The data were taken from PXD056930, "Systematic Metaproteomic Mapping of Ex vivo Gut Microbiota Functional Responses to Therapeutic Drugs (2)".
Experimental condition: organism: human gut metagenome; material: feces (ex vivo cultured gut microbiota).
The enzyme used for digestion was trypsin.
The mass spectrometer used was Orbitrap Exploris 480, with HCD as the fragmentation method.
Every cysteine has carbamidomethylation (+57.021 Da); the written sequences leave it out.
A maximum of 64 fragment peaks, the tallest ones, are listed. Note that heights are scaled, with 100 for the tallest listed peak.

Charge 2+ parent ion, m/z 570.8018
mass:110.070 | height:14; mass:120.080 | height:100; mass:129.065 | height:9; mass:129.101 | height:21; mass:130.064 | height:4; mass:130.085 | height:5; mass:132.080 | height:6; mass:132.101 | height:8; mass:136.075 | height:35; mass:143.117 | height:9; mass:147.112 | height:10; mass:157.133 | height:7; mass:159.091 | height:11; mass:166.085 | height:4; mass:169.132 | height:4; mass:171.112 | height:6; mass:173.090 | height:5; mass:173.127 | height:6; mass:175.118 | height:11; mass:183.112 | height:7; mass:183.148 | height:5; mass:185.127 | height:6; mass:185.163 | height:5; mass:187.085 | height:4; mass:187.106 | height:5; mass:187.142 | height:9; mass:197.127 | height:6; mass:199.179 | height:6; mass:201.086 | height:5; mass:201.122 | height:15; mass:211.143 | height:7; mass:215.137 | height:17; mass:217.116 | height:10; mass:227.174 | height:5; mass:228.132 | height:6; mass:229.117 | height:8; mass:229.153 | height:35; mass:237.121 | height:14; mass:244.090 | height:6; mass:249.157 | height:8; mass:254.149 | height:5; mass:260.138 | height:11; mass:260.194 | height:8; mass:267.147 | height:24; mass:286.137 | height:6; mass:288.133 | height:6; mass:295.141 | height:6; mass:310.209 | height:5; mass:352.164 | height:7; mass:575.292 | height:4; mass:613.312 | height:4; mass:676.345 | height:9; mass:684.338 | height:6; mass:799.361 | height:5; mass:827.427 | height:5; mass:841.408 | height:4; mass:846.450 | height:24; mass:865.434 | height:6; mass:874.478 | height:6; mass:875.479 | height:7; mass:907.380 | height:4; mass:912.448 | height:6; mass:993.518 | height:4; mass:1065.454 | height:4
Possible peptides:
* FFGLTAEDLK | secure, 99%
Modifications: none
Calculated monoisotopic mass: 1139.5863 Da
Cleavages seen: 7 of 9
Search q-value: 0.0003
Stretches of unproven order: A6-D8
Explained peaks: F immonium at 120.080 | a2 at 267.147 | y8 at 846.450 | y1-H2O at 129.101 | y1 at 147.112 | y6 at 676.345 | y2 at 260.194 | b3 at 352.164 | b2 at 295.141 | y1-NH3 at 130.085 | y9 at 993.518 | y5 at 575.292